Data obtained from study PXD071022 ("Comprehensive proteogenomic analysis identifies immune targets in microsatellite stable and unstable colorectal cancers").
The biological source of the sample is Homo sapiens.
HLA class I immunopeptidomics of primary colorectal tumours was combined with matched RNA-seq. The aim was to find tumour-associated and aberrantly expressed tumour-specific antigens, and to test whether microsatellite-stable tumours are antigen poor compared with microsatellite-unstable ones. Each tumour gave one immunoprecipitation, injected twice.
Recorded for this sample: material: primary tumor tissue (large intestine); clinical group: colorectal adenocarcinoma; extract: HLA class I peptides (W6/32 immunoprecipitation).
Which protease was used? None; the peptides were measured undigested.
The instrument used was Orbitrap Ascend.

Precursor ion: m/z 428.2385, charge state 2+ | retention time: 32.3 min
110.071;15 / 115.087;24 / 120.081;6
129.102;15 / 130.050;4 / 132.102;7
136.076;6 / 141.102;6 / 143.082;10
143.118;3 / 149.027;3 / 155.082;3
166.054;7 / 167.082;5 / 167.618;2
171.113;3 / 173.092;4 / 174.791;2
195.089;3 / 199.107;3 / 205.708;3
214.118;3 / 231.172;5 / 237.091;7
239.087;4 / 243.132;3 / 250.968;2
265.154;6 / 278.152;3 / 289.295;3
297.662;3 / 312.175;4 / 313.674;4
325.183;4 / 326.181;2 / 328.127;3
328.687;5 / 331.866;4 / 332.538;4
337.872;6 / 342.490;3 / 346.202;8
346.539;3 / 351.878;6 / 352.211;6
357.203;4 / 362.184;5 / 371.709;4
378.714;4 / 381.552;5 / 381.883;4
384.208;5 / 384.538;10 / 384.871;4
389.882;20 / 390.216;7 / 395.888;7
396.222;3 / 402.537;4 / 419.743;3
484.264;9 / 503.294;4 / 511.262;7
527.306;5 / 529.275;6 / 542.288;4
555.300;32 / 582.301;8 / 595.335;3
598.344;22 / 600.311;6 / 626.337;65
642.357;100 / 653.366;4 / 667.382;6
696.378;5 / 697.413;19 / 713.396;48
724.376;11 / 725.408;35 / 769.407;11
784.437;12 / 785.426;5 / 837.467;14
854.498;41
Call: AAAPRAGEL - good, 95%
PTMs: none
Precursor mass error: +1.7 ppm
Explained intensity: 30%
Bond coverage: 5 of 8
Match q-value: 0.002
Protein match: Dapper homolog 1 (DACT1, Q9NYF0)
Location: 81-89
Residues the ladder does not order: P4-G7
Identified fragments: {"642.357": "y_6", "713.396": "y_7", "115.087": "a_2", "784.437": "y_8", "724.376": "b_8", "143.082": "b_2", "511.262": "int PRAGE", "132.102": "y_1", "696.378": "y_7-NH3", "384.208": "y_8-NH3(2+)", "357.203": "y_7(2+)", "595.335": "b_7", "214.118": "b_3", "243.132": "y_2-H2O"}